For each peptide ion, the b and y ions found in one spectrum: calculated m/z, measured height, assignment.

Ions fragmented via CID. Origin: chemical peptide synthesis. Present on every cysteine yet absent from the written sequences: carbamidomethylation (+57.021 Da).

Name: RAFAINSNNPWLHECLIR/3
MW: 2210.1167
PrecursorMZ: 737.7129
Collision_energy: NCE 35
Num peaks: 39
288.2030 3 y2
375.2139 2 b3
380.7086 2 b7²⁺
401.2871 3 y3
414.2133 23 y6²⁺
446.2510 7 b4
470.7553 9 y7²⁺
494.7516 18 b9²⁺
543.2780 11 b10²⁺
559.3351 17 b5
561.3177 21 y4
563.7949 5 y8²⁺
612.3214 35 y9²⁺
636.3176 8 b11²⁺
669.3428 7 y10²⁺
673.3780 14 b6
690.3604 30 y5
692.8597 8 b12²⁺
726.3643 16 y11²⁺
760.4100 6 b7
761.3891 14 b13²⁺
769.8802 3 y12²⁺
825.9104 14 b14²⁺
827.4193 100 y6
874.4530 15 b8
883.4438 2 y14²⁺
905.9257 9 b15²⁺
918.9623 2 y15²⁺
940.5033 46 y7
962.4678 11 b16²⁺
988.4959 52 b9
992.4965 2 y16²⁺
1019.0098 19 b17²⁺
1028.0151 7 y17²⁺
1126.5826 10 y8
1223.6354 19 y9
1271.6279 6 b11
1337.6783 1 y10
1384.7120 10 b12

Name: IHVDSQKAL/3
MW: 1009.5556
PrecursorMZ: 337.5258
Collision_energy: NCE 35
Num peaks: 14
132.1019 4 y1
203.1390 2 y2
230.1499 1 y4²⁺
233.1264 3 b4²⁺
251.1503 2 b2
273.6659 4 y5²⁺
276.6425 5 b5²⁺
331.2340 100 y3
404.7192 7 b7²⁺
440.2378 32 b8²⁺
449.2431 6 y8²⁺
459.2926 4 y4
465.2456 4 b4
552.2776 1 b5

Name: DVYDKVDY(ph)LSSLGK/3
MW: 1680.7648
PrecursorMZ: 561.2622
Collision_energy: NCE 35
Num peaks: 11
215.1026 5 b2
404.2504 1 y4
481.7152 2 y8²⁺
491.2824 5 y5
531.2494 1 y9²⁺
539.7101 2 b8²⁺
596.2521 1 b9²⁺
639.7681 2 b10²⁺
652.8103 5 y11²⁺
734.3420 100 y12²⁺
1078.4128 1 b8

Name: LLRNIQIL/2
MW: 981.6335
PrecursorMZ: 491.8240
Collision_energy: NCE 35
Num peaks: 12
227.1754 3 b2
245.1860 17 y2
369.7347 29 b6²⁺
373.2445 4 y3
383.2765 3 b3
426.2767 100 b7²⁺
435.2820 4 y7²⁺
600.3715 1 y5
610.4035 9 b5
738.4621 50 b6
756.4727 4 y6
851.5461 9 b7